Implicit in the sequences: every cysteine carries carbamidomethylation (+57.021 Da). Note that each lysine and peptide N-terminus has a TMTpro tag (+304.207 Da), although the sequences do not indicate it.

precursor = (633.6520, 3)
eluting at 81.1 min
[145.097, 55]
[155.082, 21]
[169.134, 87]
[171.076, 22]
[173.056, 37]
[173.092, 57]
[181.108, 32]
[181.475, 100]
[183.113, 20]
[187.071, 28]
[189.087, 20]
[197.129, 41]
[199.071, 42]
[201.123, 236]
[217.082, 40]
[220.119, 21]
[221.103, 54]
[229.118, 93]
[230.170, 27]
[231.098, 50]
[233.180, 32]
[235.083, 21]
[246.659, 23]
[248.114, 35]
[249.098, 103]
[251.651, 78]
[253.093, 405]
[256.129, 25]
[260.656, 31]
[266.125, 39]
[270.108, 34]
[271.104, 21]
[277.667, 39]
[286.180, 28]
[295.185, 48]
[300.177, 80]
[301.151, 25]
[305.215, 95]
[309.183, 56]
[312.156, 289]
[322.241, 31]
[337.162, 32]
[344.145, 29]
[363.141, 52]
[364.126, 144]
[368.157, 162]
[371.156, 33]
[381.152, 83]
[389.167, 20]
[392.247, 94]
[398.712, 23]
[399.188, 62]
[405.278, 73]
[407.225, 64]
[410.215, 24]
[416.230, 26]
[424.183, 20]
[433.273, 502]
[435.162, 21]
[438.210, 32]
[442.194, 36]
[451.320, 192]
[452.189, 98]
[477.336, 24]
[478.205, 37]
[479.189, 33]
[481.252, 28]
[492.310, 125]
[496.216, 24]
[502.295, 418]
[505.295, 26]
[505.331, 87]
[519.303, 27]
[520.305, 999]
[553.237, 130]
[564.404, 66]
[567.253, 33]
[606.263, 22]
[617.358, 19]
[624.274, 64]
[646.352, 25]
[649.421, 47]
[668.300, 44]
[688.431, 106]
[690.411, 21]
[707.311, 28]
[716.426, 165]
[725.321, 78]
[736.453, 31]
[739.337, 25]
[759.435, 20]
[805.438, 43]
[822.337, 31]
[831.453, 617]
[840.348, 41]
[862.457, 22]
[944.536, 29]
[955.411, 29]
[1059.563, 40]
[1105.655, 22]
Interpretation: QSPVDIDTATAQHDP
Probability correct: 0.99
Other contenders: -
PTMs: only the fixed ones | Molecular formula: C74[13C]7H128N20[15N]2O30 | Mass error: -0.0 ppm | Neutral mass: 1897.934 Da
Annotation: y2 = 231.098 | y3 = 368.157 | y4 = 496.216 | y5 = 567.253 | y6 = 668.300 | y7 = 739.337 | y9 = 955.411 | y9²⁺ = 478.205 | b1 = 433.273 | b2 = 520.305 | b3 = 617.358 | b4 = 716.426 | b5 = 831.453 | b6 = 944.536 | b7 = 1059.563 | y4-NH3 = 479.189 | y14-NH3²⁺ = 725.321 | b2-H2O = 502.295 | a1 = 405.278 | a2 = 492.310 | a4 = 688.431 | int TA-CO = 145.097 | int TA-H2O = 155.082 | int PV-CO = 169.134 | int TA = 173.092 | int DT-CO = 189.087 | int PV = 197.129 | int DT-H2O = 199.071 | int DI-CO = 201.123 | int DT = 217.082 | int DI = 229.118 | int HD = 253.093 | int QH = 266.125 | int TAQ = 301.151 | int PVD = 312.156 | int AQH = 337.162 | int DID = 344.145 | int QHD = 381.152 | int DTAT = 389.167 | int SPVD = 399.188 | int TAQH = 438.210 | int AQHD = 452.189 | whole tag = 305.215

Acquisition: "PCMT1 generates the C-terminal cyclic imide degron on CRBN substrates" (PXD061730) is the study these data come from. Organisms in this study: Homo sapiens and Mus musculus. Sample conditions: run type: fraction series; material: hippocampus; tmt channels: wild type and Crbn knockout mice (4 each); fraction: 7. Cleavage enzyme: trypsin. The fragmentation method was HCD, and the measurements were made on Orbitrap Eclipse.